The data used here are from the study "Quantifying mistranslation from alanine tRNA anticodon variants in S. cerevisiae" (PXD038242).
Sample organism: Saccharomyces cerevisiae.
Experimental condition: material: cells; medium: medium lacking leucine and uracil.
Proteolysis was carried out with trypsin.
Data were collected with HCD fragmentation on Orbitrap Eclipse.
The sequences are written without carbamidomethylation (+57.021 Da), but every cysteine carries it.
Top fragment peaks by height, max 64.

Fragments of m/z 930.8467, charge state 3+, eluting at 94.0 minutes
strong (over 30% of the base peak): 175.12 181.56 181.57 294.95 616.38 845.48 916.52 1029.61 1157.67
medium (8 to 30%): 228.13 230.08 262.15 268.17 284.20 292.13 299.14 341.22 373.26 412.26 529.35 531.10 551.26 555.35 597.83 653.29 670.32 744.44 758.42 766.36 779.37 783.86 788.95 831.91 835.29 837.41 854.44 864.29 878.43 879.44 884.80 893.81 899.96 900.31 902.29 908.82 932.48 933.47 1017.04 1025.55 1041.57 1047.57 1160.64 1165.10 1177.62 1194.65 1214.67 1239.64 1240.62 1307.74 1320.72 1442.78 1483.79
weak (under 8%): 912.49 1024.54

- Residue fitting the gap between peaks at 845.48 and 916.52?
  The gap is 71.04, which matches alanine (A), residue mass 71.04.

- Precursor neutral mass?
  By the relation M = (m/z − 1.00728) × 3, M is 2789.518 Da.

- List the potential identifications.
  INGGDNVLAK[Acetyl]K[Acetyl]LYYQLATQSGVVVR - highly likely, 90%

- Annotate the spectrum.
  * 175.12 = y1
* 228.13 = b2
* 230.08 = internal DN
* 284.20 = internal K[Acetyl]L
* 292.13 = internal YQ
* 341.22 = internal K[Acetyl]K[Acetyl]
* 373.26 = y3
* 412.26 = internal AK[Acetyl]K[Acetyl]
* 529.35 = y5
* 597.83 = b11(2+)
* 616.38 = y6
* 653.29 = b7-NH3
* 670.32 = b7
* 744.44 = y7
* 837.41 = b9-NH3
* 845.48 = y8
* 854.44 = b9
* 916.52 = y9
* 1024.54 = b10
* 1025.55 = b10 isotope
* 1029.61 = y10
* 1157.67 = y11
* 1177.62 = b11-NH3
* 1194.65 = b11
* 1307.74 = b12
* 1320.72 = y12
* 1483.79 = y13